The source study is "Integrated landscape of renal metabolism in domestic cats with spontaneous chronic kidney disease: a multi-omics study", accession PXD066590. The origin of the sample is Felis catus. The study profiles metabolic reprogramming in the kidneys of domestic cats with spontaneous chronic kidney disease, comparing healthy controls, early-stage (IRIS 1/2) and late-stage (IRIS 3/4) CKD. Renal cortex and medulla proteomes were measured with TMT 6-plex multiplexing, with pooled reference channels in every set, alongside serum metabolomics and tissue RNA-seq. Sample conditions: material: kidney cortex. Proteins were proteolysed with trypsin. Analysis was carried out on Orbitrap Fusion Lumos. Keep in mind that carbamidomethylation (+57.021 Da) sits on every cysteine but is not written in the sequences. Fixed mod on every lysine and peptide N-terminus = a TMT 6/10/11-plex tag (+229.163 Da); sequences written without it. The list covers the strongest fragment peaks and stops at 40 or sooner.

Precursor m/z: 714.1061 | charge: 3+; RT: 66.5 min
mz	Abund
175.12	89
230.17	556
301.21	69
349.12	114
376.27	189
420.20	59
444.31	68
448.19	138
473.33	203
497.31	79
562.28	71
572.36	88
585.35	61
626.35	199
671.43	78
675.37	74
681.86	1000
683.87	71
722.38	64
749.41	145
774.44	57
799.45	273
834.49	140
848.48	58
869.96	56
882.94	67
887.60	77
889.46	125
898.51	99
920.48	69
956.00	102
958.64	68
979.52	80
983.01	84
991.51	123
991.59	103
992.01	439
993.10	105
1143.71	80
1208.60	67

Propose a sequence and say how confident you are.
VGQAVDVVGQAGKPK (confidence 0.99)

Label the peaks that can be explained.
230.17	cleaved tag
376.27	y(1)
444.31	y(4) 2+
473.33	y(2)
572.36	y(7) 2+
585.35	b(4)
671.43	y(9) 2+
799.45	b(6)
834.49	b(13) 2+
887.60	y(4)
898.51	b(7)
958.64	y(5)
1143.71	y(7)
Apparently also in the isolation window: ATCLVDEEEMKK [z=3] - b(3) 562.28, b(4) 675.37, b(5) 774.44, b(6) 889.46